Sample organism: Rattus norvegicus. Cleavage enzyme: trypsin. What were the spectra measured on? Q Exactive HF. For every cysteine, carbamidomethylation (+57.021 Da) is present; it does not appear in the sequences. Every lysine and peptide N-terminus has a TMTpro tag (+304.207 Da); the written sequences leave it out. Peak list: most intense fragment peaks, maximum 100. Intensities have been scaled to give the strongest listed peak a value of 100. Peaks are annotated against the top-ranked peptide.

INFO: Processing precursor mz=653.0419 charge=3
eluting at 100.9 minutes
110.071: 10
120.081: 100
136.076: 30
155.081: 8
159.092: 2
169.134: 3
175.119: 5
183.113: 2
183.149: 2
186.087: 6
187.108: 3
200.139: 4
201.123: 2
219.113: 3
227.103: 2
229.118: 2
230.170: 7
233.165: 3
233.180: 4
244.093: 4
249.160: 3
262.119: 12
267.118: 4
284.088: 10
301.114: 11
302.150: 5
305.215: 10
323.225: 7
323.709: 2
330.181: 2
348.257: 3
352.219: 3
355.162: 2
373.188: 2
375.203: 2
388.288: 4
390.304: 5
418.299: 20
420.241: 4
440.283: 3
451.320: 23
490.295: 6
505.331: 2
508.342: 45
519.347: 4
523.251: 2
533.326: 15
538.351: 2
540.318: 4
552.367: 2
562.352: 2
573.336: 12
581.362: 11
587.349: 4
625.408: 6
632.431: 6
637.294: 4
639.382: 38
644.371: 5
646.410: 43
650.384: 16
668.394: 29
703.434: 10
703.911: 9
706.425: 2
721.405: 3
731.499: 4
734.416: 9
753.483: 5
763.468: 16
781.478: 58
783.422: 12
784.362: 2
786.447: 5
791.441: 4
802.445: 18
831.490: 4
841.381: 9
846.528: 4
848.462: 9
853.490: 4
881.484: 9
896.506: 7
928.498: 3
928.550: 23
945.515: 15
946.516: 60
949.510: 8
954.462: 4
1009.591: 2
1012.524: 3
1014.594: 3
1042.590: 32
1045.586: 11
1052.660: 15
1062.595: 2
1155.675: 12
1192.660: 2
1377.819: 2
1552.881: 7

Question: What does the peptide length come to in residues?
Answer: 11 residues.

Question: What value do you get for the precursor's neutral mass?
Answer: First m/z − 1.00728, then × 3: 1956.104 Da.

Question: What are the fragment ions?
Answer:
- y1 +K, 451.32
- y2 +G, 508.34
- y3 +M, 639.38
- y4 +Y, 802.45
- b1 +I, 418.30
- b2 +Y, 581.36
- b3 +S, 668.39
- b4 +L, 781.48
- b5 +F, 928.55
- b6 +N, 1042.59
- b7 +L, 1155.68
- b3-H2O, 650.38
- b4-H2O, 763.47
- a1, 390.30
- a4, 753.48
- a6, 1014.59
- internal-SL-H2O, 183.11
- internal-SL, 201.12
- internal-FN, 262.12
- internal-LFN, 375.20
- imm(F), 120.08
- imm(Y), 136.08
- intact tag, 305.22

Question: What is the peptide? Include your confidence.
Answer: IYSLFNLYMGK
Assignment confidence: secure

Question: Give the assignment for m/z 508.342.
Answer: The peak at m/z 508.342 is the ion y2, which here means the last 2 residues (GK), charge 1+.

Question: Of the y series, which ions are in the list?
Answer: y1, y2, y3 and y4.

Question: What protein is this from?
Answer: Ras GTPase-activating protein 3 (Rasa3, Q9QYJ2), residues 733 to 743.